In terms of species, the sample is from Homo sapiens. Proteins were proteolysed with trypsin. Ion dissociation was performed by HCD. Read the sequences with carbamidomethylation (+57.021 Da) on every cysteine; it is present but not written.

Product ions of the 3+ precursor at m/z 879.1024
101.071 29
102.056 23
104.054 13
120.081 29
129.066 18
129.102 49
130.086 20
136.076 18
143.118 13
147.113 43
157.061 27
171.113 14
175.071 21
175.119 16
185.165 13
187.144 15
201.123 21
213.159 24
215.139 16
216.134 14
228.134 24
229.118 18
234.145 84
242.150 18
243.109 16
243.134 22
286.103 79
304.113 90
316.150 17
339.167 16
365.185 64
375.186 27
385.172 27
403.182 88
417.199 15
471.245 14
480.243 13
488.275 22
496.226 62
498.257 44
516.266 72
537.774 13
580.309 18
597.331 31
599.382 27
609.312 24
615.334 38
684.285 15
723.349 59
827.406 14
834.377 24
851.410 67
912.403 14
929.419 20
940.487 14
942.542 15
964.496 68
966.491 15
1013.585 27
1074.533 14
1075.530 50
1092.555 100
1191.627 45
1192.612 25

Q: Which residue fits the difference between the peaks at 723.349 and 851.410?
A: Here the gap is 128.061, a match for glutamine (Q) with its residue mass of 128.059.

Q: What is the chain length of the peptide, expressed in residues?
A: It has 23 residues.

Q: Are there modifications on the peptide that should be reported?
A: No, none.

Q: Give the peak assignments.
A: y1 at 147.113, y2 at 234.145, y3 at 365.185, y4 at 496.226, y5 at 609.312, y6 at 723.349, y7 at 851.410, y8 at 964.496, y9 at 1092.555, y10 at 1191.627, b2 at 175.071, b3 at 304.113, b4 at 403.182, b5 at 516.266, b6 at 615.334, y1-H2O at 129.102, y1-NH3 at 130.086, y2-H2O at 216.134, y7-NH3 at 834.377, y7-H2O(2+) at 417.199, y9-H2O at 1074.533, y9-NH3 at 1075.530, y9-H2O(2+) at 537.774, b2-H2O at 157.061, b3-H2O at 286.103, b4-H2O at 385.172, b5-H2O at 498.257, a4 at 375.186, a5 at 488.275, internal VL-CO at 185.165, internal TL-CO at 187.144, internal EV-CO at 201.123, internal VL at 213.159, internal TL at 215.139, internal QV at 228.134, internal EV at 229.118, internal QL at 242.150, internal NQ at 243.109, internal LE at 243.134, internal SEV at 316.150, imm. Q at 101.071, imm. E at 102.056, imm. M at 104.054

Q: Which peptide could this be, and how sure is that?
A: SSEVLVETLEDNQVQLQNLMMSK
Match confidence: firm, 99%
Not ruled out: n/a

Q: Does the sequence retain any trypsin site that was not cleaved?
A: No, none.